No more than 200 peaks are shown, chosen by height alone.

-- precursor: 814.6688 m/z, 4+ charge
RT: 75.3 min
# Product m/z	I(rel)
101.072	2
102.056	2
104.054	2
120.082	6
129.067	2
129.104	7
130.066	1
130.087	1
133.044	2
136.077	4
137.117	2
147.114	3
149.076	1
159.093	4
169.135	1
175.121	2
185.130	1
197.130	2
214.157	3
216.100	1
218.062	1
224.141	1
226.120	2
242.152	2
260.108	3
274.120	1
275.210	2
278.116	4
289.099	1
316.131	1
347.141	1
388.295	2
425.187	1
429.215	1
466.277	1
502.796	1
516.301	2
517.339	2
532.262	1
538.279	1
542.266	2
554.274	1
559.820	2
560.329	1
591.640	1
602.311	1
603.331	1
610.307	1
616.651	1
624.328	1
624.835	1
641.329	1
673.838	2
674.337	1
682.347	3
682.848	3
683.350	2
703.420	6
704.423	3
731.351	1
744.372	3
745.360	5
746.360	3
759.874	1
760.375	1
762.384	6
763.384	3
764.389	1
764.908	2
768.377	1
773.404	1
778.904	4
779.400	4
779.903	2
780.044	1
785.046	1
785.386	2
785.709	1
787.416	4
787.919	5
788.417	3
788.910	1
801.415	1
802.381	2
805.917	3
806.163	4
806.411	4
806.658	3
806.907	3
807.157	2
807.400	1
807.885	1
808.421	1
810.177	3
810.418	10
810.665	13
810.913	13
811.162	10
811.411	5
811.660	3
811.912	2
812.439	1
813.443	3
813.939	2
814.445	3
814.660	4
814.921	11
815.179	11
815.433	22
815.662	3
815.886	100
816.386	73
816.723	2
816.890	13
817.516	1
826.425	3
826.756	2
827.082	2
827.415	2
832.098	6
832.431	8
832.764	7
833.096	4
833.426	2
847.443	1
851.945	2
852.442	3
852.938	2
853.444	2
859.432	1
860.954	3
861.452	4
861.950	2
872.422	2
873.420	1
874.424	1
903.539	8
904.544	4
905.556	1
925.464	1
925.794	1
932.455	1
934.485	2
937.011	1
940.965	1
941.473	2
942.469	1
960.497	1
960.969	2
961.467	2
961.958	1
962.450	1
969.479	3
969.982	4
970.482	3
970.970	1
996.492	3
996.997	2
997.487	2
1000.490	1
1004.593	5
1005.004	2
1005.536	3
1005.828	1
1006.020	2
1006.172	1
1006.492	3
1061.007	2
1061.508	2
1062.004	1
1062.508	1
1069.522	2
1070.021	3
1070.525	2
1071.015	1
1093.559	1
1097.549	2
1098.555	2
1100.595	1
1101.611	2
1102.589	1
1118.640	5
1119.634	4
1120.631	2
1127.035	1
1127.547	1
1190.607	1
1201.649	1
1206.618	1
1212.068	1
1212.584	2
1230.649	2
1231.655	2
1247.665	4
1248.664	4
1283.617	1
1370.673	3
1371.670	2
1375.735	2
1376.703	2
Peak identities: 810.913 precursor-NH3 4+ 2nd isotope | 810.665 precursor-NH3 4+ isotope | 810.418 precursor-NH3 4+ | 811.162 precursor-NH3 4+ 3rd isotope | 832.431 y21 3+ isotope | 903.539 y7 | 129.104 y1-H2O | 832.764 y21 3+ 2nd isotope | 832.098 y21 3+ | 120.082 immonium F | 703.420 y5 | 762.384 b6 | 745.360 b6-NH3 | 1118.640 y9 | 1004.593 y8 | 787.919 b13 2+ isotope | 159.093 immonium W | 861.452 b14 2+ isotope | 833.096 y21 3+ 3rd isotope | 136.077 immonium Y | 904.544 y7 isotope | 779.400 b13-NH3 2+ isotope | 787.416 b13 2+ | 969.982 b16 2+ isotope | 778.904 b13-NH3 2+ | 1119.634 y9 isotope | 1248.664 y10 isotope | 1247.665 y10 | 744.372 b6-H2O | 214.157 a2 | 1070.021 b18 2+ isotope | 682.848 b11 2+ isotope | 682.347 b11 2+ | 147.114 y1 | 969.479 b16 2+ | 852.442 b14-NH3 2+ | 970.482 b16 2+ 2nd isotope | 788.417 b13 2+ 2nd isotope | 860.954 b14 2+ | 763.384 b6 isotope | 704.423 y5 isotope | 746.360 b6-NH3 isotope | 996.492 b17-NH3 2+ | 961.467 b16-NH3 2+ isotope | 1070.525 b18 2+ 2nd isotope | 861.950 b14 2+ 2nd isotope | 996.997 b17-NH3 2+ isotope | 102.056 immonium E | 388.295 y3 | 242.152 b2 | 275.210 y2 | 1061.508 b18-NH3 2+ isotope | 133.044 immonium C(cam) | 1061.007 b18-NH3 2+ | 517.339 y4 | 785.386 b20 3+ isotope | 1069.522 b18 2+ | 852.938 b14-NH3 2+ isotope | 559.820 y9 2+ | 683.350 b11 2+ 2nd isotope | 1120.631 y9 2nd isotope | 1375.735 y12 | 1230.649 y10-NH3 | 673.838 b11-NH3 2+ | 960.969 b16-NH3 2+ | 1005.004 b17 2+ | 779.903 b13-NH3 2+ 2nd isotope | 101.072 a1 | 129.067 internal-GA | 851.945 b14-H2O 2+ | 1231.655 y10-NH3 isotope | 1101.611 y9-NH3 | 853.444 b14-NH3 2+ 2nd isotope | 941.473 b15 2+ isotope | 1062.004 b18-NH3 2+ 2nd isotope | 764.389 b6 2nd isotope | 674.337 b11-NH3 2+ isotope | 429.215 internal-LWE | 760.375 y13-NH3 2+ isotope | 1062.508 b18-NH3 2+ 3rd isotope | 224.141 b2-H2O | 130.087 y1-NH3 | 1190.607 y20-NH3 2+ | 940.965 b15 2+ | 932.455 b15-NH3 2+ | 859.432 b7 | 289.099 internal-C(cam)GA | 466.277 b4-H2O | 502.796 y8 2+ | 759.874 y13-NH3 2+ | 216.100 internal-NT | 316.131 internal-WE | 785.046 b20 3+ | 218.062 internal-C(cam)G | 1212.068 b21-NH3 2+ | 602.311 internal-PFSRN
Peptide: QLNKYDPFSRNPLFC(cam)GAENTSLWELKK (0.99)
Calculated mass: 3254.6183 Da; Error: +8.5 ppm; From protein: CCAAT/enhancer-binding protein zeta (CEBPZ, Q03701); Measured neutral mass: 3254.646 Da; Order not fixed by the main ion series: Q1-L2, N3-D6, F8-N11, P12-L13, S21-L22

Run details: Derived from Homo sapiens. Experimental condition: extract: whole proteome; method: triplex SILAC (light/medium/heavy), basic reversed-phase fractionation, Q Exactive; silac mix: light lenalidomide 1 uM, medium lenalidomide 10 uM, heavy DMSO; fraction: 03. Protease: trypsin. Method used for fragmentation: HCD.